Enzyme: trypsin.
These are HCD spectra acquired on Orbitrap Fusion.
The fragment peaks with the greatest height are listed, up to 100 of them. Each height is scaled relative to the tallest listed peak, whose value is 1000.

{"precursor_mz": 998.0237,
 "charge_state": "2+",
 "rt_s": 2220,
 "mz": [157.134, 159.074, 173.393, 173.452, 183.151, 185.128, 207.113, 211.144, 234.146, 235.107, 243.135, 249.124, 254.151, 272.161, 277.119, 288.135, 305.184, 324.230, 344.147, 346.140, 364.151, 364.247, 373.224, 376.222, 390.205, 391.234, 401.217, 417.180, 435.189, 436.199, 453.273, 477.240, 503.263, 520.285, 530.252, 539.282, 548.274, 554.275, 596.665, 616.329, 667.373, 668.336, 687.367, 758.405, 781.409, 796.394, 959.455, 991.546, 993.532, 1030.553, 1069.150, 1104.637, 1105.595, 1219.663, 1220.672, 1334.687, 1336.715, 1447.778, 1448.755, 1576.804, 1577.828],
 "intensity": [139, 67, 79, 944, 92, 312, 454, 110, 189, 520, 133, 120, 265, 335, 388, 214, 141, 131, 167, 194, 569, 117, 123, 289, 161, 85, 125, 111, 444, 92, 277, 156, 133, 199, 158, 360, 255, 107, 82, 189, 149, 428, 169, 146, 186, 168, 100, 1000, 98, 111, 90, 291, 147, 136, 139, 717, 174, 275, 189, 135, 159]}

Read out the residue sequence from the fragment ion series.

For precursor m/z 998.0237 and charge 2+: neutral mass 1994.033 Da.

The y ions, taken from the C-terminus, build up from water plus a proton (19.018):
y2 234.146: +215.128 = a gap that fits K + S (order open)
y3 305.184: +71.038 = A
y4 376.222: +71.038 = A
y5 539.282: +163.060 = Y
y6 668.336: +129.054 = E
y7 781.409: +113.073 = L/I
y9 991.546: +210.137 = a gap that fits L/I + P (order open)
y10 1104.637: +113.091 = L/I
y11 1219.663: +115.026 = D
y12 1334.687: +115.024 = a gap consistent with D
y13 1447.778: +113.091 = L/I
y14 1576.804: +129.026 = E
Step from the last y ion to MH+: 418.24 = a gap of unknown composition

For the b series, read from the N-terminus and start from a proton (1.007):
b2 185.128: +184.121 = a gap that fits A + L/I (order open)
b3 272.161: +87.033 = S
b5 548.274: +276.113 = a gap that fits E + F (order open)

Between the cleavages of b 272.161 and y 1576.804, by the precursor mass: 147.08 = F

Together the steps give (184.121 Da)SFEL(115.024 Da)DL(210.137 Da)LEYAA(215.128 Da), with each open stretch written as its mass. Any L could be I.

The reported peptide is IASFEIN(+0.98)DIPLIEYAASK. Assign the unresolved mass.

IA accounts for the 184.121 gap (calc. 184.121).
N(+0.98) accounts for the 115.024 gap (calc. 115.027).
PL accounts for the 210.137 gap (calc. 210.137).
SK accounts for the 215.128 gap (calc. 215.127).
The peptide's calculated mass is 1994.025 Da.

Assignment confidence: 99%
Fragment assignments: {"y9": 991.546, "y12": 1334.687, "int(SFE)": 364.151, "int(SF)": 235.107, "int(SF-CO)": 207.113, "int(ASFE)": 435.189, "y6": 668.336, "int(FE)": 277.119, "y5": 539.282, "b3": 272.161, "b2": 185.128, "y10": 1104.637, "y4": 376.222, "int(PLIE)": 453.273, "y13": 1447.778, "b3-H2O": 254.151, "b5": 548.274, "int(SFE-H2O)": 346.140, "y2": 234.146, "y7": 781.409, "int(IN(+0.98)D)": 344.147, "int(FEI)": 390.205, "b5-H2O": 530.252, "y3": 305.184, "a2": 157.134, "y11 M+1": 1220.672, "y11": 1219.663, "y14": 1576.804, "int(EI)": 243.135, "int(IPL)": 324.230, "b4-H2O": 401.217, "int(FE-CO)": 249.124, "int(IP)": 211.144, "int(IP-CO)": 183.151}